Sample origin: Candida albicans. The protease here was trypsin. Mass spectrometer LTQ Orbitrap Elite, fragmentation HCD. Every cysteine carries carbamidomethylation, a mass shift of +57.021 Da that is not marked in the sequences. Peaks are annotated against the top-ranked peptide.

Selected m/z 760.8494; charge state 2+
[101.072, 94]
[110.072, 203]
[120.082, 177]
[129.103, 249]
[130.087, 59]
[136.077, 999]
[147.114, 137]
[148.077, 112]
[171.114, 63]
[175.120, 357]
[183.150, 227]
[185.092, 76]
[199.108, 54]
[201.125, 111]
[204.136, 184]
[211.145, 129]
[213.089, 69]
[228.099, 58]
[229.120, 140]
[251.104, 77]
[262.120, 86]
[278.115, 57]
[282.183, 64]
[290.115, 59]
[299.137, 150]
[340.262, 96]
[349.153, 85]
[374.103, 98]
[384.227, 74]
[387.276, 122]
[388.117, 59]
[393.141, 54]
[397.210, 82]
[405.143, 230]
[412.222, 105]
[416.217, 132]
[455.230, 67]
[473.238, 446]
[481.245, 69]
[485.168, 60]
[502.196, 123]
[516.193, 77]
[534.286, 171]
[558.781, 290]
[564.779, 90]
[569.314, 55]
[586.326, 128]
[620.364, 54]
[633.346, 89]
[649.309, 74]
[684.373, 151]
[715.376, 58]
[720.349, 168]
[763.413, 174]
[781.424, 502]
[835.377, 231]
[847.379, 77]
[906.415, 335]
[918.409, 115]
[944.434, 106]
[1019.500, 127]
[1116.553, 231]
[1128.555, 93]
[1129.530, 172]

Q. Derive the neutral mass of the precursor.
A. 1519.684 Da; that is (m/z − 1.00728) times 2.

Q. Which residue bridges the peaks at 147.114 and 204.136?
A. The residue mass of glycine (G) is 57.021, which matches the gap of 57.022.

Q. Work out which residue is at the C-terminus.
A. K (lysine).

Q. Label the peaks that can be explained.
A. 147.114 y1 | 204.136 y2 | 416.217 y4 | 473.238 y5 | 586.326 y6 | 944.434 y9 | 229.120 b2 | 129.103 y1-H2O | 130.087 y1-NH3 | 455.230 y5-H2O | 201.125 a2 | 349.153 internal YGQ | 397.210 internal EIGP | 101.072 Imm-Q | 136.077 Imm-Y

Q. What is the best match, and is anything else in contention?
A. LDYGQNDEIGPDGK
Estimated probability: 99%

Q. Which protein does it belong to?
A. Transcription elongation factor SPT5 (SPT5, Q5ALX3), residues 345 to 358.